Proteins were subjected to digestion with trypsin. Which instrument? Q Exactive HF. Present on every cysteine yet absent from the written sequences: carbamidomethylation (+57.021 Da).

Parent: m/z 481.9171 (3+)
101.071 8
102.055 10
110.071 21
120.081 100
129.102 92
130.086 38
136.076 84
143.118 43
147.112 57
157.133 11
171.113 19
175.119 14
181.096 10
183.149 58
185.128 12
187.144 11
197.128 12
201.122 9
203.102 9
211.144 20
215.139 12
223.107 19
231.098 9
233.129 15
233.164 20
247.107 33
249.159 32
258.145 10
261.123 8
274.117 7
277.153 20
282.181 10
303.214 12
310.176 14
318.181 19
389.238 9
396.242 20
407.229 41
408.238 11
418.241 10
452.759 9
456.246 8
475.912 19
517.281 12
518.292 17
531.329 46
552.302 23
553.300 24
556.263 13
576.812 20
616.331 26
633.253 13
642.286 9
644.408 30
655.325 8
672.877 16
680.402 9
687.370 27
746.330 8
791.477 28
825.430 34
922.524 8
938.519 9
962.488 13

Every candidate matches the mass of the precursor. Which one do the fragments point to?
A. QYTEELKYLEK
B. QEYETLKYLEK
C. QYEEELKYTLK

Option A.

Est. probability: 99%
Fragment ions:
147.112 → y1
389.238 → y3
552.302 → y4
680.402 → y5
922.524 → y7
576.812 → y9++
129.102 → y1-H2O
130.086 → y1-NH3
258.145 → y2-H2O
452.759 → y7-H2O++
517.281 → y8-H2O++
274.117 → b2-H2O
633.253 → b5-H2O
746.330 → b6-H2O
101.071 → a1
475.912 → p-H2O+++
102.055 → E immonium
136.076 → Y immonium
Probable co-eluting peptide: GLFIIDRK, charge 2, m/z 481.30; its peaks: b2 171.113, y2 303.214, b3 318.181, y3 418.241, y5 644.408, y6 791.477